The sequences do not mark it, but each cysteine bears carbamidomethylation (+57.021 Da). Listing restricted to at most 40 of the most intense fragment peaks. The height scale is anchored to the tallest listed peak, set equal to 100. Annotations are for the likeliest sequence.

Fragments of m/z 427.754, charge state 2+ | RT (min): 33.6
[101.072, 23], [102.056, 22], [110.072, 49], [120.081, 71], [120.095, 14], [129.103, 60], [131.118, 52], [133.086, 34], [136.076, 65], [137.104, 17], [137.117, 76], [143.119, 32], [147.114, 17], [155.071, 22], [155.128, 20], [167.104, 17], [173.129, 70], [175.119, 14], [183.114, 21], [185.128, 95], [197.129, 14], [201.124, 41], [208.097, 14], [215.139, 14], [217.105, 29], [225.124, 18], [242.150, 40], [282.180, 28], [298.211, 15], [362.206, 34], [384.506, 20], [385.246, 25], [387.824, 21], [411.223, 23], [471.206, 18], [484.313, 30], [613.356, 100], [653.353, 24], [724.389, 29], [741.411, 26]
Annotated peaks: 185.128 y(1), 298.211 y(2), 385.246 y(3), 484.313 y(4), 613.356 y(5), 741.411 y(6), 242.150 b(2), 724.389 y(6)-NH3, 362.206 y(6)-H2O++, 225.124 b(2)-NH3, 653.353 b(6)-NH3, 101.072 imm(Q), 102.056 imm(E)
Proposed peptides: {"LQEVSLR(+10.01)": "near certain, 99%"}
Elemental formula: C30[13C]6H65N7[15N]4O12; Theoretical neutral mass: 853.4897 Da; Bonds covered: 6 of 6; Measured neutral mass: 853.493 Da

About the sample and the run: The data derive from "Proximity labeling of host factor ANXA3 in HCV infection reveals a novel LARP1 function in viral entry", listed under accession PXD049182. Experimental condition: organism: Homo sapiens; hepatitis C virus; strain: Huh7.5; material: cell lysate streptavidin pull-down; extract: biotinylated proteins, streptavidin enrichment, in-gel trypsin digest. The digest was prepared with trypsin. The instrument in this experiment was Q Exactive; ions were fragmented by HCD.